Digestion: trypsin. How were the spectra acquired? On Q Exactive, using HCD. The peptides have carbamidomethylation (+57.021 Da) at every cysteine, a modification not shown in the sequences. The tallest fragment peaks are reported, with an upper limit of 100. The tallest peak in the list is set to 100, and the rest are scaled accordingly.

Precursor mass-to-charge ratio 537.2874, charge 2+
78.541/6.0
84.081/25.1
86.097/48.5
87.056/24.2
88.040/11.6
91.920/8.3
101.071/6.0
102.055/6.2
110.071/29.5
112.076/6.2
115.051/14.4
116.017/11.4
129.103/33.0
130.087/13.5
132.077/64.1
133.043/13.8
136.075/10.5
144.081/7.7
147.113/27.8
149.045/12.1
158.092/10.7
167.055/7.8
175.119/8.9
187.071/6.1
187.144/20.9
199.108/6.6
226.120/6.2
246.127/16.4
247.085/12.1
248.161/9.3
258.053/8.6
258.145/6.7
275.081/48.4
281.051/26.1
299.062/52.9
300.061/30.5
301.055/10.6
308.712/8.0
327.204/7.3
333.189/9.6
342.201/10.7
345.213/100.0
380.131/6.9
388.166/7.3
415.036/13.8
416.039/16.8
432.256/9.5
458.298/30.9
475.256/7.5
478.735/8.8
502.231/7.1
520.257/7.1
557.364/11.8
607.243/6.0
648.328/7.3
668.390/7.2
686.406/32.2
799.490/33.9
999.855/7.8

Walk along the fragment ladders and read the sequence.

Given a precursor m/z of 537.2874 and a charge of 2+, the neutral mass equals 1072.560 Da.

Reading the y ions from the C-terminus, with water plus a proton (19.018) as the start:
y1 147.113: +128.095 = K
y2 248.161: +101.048 = T
y3 345.213: +97.052 = P
y4 458.298: +113.085 = L/I
y5 557.364: +99.066 = V
y6 686.406: +129.042 = E
y7 799.490: +113.084 = L/I
End of the y ladder to MH+: 274.08 = a gap that may be C(+57.02) + N (this step gives no order)

b-ion ladder, read starting at the N-terminus, from a single proton (1.007):
b2 275.081: +274.074 = a gap that may be C(+57.02) + N (this step gives no order)
b3 388.166: +113.085 = L/I

Combined: <gap 274.074>LEVLPTK. These steps give only the mass of each gap. L stands for leucine or isoleucine, which have the same mass.

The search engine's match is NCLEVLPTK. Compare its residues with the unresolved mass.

- NC(+57.02): calculated 274.074, observed 274.074
The whole peptide comes to 1072.559 Da, against 1072.560 measured.

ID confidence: confident, 99%
Annotated peaks: 345.21 [y3], 86.10 [L/I immonium], 275.08 [b2], 799.49 [y7], 129.10 [y1-H2O], 686.41 [y6], 458.30 [y4], 147.11 [y1], 84.08 [K-NH3 immonium], 87.06 [a1], 133.04 [C(cam) immonium], 130.09 [y1-NH3], 247.09 [a2], 557.36 [y5], 342.20 [int. LEV], 248.16 [y2], 258.05 [b2-NH3], 327.20 [y3-H2O], 388.17 [b3], 668.39 [y6-H2O], 502.23 [int. CLEV], 199.11 [int. PT], 102.06 [E immonium]